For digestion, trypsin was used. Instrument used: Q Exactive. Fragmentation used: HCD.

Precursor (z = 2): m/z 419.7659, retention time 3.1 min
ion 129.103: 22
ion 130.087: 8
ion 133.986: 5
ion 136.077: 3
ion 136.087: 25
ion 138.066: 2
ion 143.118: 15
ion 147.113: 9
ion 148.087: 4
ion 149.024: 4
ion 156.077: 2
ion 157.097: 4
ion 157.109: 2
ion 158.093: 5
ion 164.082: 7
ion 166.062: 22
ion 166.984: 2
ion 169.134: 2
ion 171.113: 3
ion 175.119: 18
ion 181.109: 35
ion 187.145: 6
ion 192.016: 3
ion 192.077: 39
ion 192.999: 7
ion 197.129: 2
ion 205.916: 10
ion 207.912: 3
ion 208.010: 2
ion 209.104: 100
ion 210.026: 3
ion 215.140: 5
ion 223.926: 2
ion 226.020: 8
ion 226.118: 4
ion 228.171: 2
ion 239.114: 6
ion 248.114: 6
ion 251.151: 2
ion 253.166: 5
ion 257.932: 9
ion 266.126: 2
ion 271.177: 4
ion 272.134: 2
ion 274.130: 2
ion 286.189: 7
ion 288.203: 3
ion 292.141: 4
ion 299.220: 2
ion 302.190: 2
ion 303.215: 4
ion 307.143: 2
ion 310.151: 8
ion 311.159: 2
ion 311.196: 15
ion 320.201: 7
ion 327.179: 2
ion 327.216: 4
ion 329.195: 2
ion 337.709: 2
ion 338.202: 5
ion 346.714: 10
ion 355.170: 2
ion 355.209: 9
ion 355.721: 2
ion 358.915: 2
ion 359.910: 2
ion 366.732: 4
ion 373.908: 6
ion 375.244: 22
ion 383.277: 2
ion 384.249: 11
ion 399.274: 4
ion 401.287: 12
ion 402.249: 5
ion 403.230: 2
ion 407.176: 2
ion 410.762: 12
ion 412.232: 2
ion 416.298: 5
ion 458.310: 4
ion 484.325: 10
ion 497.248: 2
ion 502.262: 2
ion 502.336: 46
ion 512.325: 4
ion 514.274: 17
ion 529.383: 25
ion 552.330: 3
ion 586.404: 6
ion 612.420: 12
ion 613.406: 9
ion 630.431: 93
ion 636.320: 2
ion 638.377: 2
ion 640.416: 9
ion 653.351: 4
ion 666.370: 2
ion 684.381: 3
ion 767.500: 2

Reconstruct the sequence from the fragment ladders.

The precursor appears at m/z 419.7659 with charge 2+; its neutral mass is 837.517 Da.

We read the y series from the C-terminus, starting from water plus a proton (19.018):
y1 147.113: +128.095 = K
y2 303.215: +156.102 = R
y3 416.298: +113.083 = L/I
y4 529.383: +113.085 = L/I
y5 630.431: +101.048 = T
How far from the last y ion to MH+? 208.09 = a gap that fits A + H (order open)

We read the b series from the N-terminus, starting from a proton (1.007):
b2 209.104: +208.097 = a gap that fits A + H (order open)
b3 310.151: +101.047 = T

Reading, N- to C-terminus: (208.097 Da)TLLRK (unresolved stretches are given as masses). L stands for leucine or isoleucine, which have the same mass.

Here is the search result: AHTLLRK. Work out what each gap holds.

Gap 208.097 -> AH (208.096)
Its calculated mass is 837.518 Da, and the precursor gives 837.517.

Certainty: high
Peak assignments:
| m/z | ion |
|---|---|
| 147.113 | y1 |
| 303.215 | y2 |
| 416.298 | y3 |
| 529.383 | y4 |
| 630.431 | y5 |
| 384.249 | y6++ |
| 209.104 | b2 |
| 310.151 | b3 |
| 346.714 | b6++ |
| 129.103 | y1-H2O |
| 130.087 | y1-NH3 |
| 286.189 | y2-NH3 |
| 399.274 | y3-NH3 |
| 612.420 | y5-H2O |
| 613.406 | y5-NH3 |
| 375.244 | y6-H2O++ |
| 292.141 | b3-H2O |
| 337.709 | b6-H2O++ |
| 338.202 | b6-NH3++ |
| 181.109 | a2 |
| 410.762 | p-H2O++ |
| 187.145 | internal-TL-CO |
| 197.129 | internal-TL-H2O |
| 215.140 | internal-TL |
| 239.114 | internal-HT |
| 383.277 | internal-LLR |
| 484.325 | internal-TLLR |